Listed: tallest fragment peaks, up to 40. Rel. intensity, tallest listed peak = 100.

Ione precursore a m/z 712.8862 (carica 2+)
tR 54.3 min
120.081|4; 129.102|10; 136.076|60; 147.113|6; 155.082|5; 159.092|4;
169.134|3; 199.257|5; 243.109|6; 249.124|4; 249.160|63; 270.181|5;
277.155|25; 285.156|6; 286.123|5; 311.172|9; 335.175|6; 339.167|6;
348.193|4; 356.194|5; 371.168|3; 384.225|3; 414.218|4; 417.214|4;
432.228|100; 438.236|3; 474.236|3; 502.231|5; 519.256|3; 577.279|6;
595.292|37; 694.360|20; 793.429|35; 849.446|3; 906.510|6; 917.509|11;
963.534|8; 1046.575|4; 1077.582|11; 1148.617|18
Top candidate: YLANGIVVYPGMK
Confidence: 0.99
Close rivals: -
Formula: C67H105N15O17S | Residues the ladder does not order: Y1-L2, G11-M12
What each peak is:
147.113 y1
335.175 y3
432.228 y4
595.292 y5
694.360 y6
793.429 y7
906.510 y8
963.534 y9
1077.582 y10
1148.617 y11
277.155 b2
348.193 b3
519.256 b5
129.102 y1-H2O
414.218 y4-H2O
339.167 y6-NH3++
502.231 b5-NH3
249.160 a2
155.082 int PG
243.109 int ANG
270.181 int GIV
285.156 int NGI
286.123 int PGM
356.194 int LANG
384.225 int NGIV
417.214 int VYPG
136.076 immonium Y

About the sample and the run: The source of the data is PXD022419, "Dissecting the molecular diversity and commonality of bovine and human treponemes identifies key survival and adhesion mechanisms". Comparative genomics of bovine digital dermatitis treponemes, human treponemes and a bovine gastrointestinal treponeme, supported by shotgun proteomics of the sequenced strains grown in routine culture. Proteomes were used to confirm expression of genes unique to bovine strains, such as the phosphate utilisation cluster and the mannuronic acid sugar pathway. Conditions of this sample: organism: Treponema phagedenis; material: cell pellet. Proteolytic enzyme: trypsin. Acquisition was done on Q Exactive.